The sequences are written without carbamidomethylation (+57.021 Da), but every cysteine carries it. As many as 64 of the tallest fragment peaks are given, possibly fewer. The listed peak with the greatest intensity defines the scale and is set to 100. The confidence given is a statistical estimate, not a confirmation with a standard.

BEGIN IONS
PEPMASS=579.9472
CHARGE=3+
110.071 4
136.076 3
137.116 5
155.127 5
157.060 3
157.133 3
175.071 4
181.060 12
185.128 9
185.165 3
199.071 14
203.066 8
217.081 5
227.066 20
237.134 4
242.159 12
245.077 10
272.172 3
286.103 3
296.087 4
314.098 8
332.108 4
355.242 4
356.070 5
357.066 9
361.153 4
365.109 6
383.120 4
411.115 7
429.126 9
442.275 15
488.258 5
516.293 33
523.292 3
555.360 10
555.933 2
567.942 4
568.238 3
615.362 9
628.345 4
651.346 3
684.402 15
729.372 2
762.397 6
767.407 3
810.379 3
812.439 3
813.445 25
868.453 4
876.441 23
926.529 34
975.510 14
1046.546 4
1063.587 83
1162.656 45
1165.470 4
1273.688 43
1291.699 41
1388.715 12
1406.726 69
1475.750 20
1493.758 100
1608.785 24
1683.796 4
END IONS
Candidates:
  EDSDEVHLEELSLSK[Label:13C(6)15N(2)] (confidence 99%)
Modifications: a heavy SILAC label on K15
Formula: C66[13C]6H116N16[15N]2O31
Calculated mass: 1736.8196 Da
Precursor error: +0.1 ppm
Bonds covered: 14 of 14
Order not fixed by the main ion series: none
Fragment assignments: 110.071 imm. H, 137.116 y1-H2O, 155.127 y1, 175.071 internal DS-CO, 203.066 internal DS, 217.081 a2, 227.066 b2-H2O, 237.134 internal VH, 242.159 y2, 245.077 b2, 314.098 b3-H2O, 332.108 b3, 355.242 y3, 429.126 b4-H2O, 442.275 y4, 523.292 y9-H2O++, 555.360 y5, 684.402 y6, 813.445 y7, 926.529 y8, 1063.587 y9, 1162.656 y10, 1165.470 b10-H2O, 1273.688 y11-H2O, 1291.699 y11, 1388.715 y12-H2O, 1406.726 y12, 1475.750 y13-H2O, 1493.758 y13, 1608.785 y14

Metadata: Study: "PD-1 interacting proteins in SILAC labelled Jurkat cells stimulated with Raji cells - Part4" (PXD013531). Species: Homo sapiens. Conditions of this sample: strain: Jurkat T cells with heavy-labelled Raji B cells; material: PD-1-OST affinity-purified complexes from cell lysate; extract: Strep-Tactin affinity purification. Peptides were produced with trypsin as the protease. Instrument used: Orbitrap Fusion Lumos. The peak lists were processed by MaxQuant, which moves fragments of known charge to their 1+ m/z.